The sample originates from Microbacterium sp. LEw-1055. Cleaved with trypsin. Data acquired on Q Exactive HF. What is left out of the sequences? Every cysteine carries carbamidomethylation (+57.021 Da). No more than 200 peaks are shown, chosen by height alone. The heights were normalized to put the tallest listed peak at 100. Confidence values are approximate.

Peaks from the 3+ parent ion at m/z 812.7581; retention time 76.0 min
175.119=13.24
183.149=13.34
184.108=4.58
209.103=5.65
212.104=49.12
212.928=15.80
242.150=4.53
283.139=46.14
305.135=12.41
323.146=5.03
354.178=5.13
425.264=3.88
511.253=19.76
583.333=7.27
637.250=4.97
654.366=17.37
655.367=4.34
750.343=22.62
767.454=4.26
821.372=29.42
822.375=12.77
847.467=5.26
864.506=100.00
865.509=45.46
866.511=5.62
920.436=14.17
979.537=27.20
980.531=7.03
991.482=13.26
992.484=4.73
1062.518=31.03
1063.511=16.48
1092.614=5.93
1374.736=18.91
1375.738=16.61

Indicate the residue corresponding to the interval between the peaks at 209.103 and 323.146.
Here the gap is 114.043, a match for asparagine (N) with its residue mass of 114.043.

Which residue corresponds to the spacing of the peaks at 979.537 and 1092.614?
The gap is 113.077, which matches leucine or isoleucine (L/I), residue mass 113.084.

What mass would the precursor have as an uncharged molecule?
2435.252 Da, where the mass equals 3 times (m/z − 1.00728).

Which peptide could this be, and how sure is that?
HANPCGIAVAAPNALDPIASAHLR
Chance of being right: 0.99

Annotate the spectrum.
mz,ion
175.119,y1 +R
425.264,y3 +HL
583.333,y5 +SA
654.366,y6 +A
767.454,y7 +I
864.506,y8 +P
979.537,y9 +D
1092.614,y10 +L
1374.736,y13 +PNA
209.103,b2 +HA
323.146,b3 +N
637.250,b6 +PCG
750.343,b7 +I
821.372,b8 +A
920.436,b9 +V
991.482,b10 +A
1062.518,b11 +A
847.467,y8-NH3
305.135,b3-H2O
184.108,NP-CO internal
212.104,NP internal
242.150,GIA internal
283.139,ANP internal
354.178,AAPN internal
511.253,PNALD internal
655.367,y6+i
822.375,b8+i
865.509,y8+i
866.511,y8+2i
992.484,b10+i
1375.738,y13+i

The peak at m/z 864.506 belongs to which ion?
The annotation at m/z 864.506 is y8, which stands for the last 8 residues (PIASAHLR), charge 1+.